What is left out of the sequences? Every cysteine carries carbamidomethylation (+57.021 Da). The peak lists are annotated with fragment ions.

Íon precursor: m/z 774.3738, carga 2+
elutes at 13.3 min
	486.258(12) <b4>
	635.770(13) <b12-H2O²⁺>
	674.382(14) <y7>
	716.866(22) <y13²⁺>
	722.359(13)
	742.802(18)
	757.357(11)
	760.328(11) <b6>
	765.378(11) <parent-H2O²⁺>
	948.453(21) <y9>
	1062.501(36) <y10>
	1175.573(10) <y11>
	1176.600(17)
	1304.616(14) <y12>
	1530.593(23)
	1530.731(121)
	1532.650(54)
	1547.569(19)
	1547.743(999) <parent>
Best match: DKELNCNGAGQTIK
How sure: 90%
PTMs: only the fixed ones
Molecular formula: C62H106N20O24S
Calculated mass: 1546.7410 Da
Precursor error: -5.1 ppm
Cleavages seen: 7 of 13
Neutral mass: 1546.733 Da

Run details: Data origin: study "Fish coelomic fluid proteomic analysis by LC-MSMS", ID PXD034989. Protease for the digest: trypsin. The instrument used was timsTOF Pro.